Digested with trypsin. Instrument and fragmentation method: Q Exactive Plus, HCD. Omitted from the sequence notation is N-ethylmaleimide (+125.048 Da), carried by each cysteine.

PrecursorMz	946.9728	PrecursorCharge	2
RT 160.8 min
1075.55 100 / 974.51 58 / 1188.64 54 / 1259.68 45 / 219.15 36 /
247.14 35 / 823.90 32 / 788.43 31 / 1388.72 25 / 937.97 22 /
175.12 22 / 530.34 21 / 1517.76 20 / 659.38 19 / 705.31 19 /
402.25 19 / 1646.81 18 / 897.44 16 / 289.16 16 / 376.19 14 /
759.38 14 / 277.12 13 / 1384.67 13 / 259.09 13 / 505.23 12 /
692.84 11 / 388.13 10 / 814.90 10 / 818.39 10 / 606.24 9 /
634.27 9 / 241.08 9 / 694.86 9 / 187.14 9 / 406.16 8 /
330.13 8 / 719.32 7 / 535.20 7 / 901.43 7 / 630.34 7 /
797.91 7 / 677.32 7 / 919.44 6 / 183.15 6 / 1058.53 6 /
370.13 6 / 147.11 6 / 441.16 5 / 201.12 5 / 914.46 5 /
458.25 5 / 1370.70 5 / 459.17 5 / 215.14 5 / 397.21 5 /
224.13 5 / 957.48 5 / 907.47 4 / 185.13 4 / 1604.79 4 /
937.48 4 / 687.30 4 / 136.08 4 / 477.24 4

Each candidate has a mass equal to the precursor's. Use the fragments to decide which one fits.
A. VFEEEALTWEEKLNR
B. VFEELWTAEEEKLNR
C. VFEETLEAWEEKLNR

Candidate A: VFEEEALTWEEKLNR. A count of matched b and y ions gives 26 for A, 17 for B and 19 for C.

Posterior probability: 0.99
Identified fragments:
m/z 175.12: y_1
m/z 185.13: internal-AL
m/z 187.14: internal-LT-CO
m/z 215.14: internal-LT
m/z 219.15: a_2
m/z 241.08: internal-EE-H2O
m/z 247.14: b_2
m/z 259.09: internal-EE
m/z 277.12: internal-FE
m/z 289.16: y_2
m/z 330.13: internal-EEA
m/z 370.13: internal-EEE-H2O
m/z 376.19: b_3
m/z 388.13: internal-EEE
m/z 402.25: y_3
m/z 406.16: internal-FEE
m/z 459.17: internal-EEEA
m/z 477.24: a_4
m/z 505.23: b_4
m/z 530.34: y_4
m/z 535.20: internal-FEEE
m/z 630.34: y_10²⁺
m/z 634.27: b_5
m/z 659.38: y_5
m/z 677.32: a_6
m/z 687.30: b_6-H2O
m/z 694.86: y_11²⁺
m/z 705.31: b_6
m/z 759.38: y_12²⁺
m/z 788.43: y_6
m/z 814.90: y_13-H2O²⁺
m/z 818.39: b_7
m/z 823.90: y_13²⁺
m/z 897.44: y_14²⁺
m/z 901.43: b_8-H2O
m/z 919.44: b_8
m/z 937.97: precursor-H2O²⁺
m/z 957.48: y_7-NH3
m/z 974.51: y_7
m/z 1058.53: y_8-NH3
m/z 1075.55: y_8
m/z 1188.64: y_9
m/z 1259.68: y_10
m/z 1370.70: y_11-H2O
m/z 1388.72: y_11
m/z 1517.76: y_12
m/z 1604.79: b_13
m/z 1646.81: y_13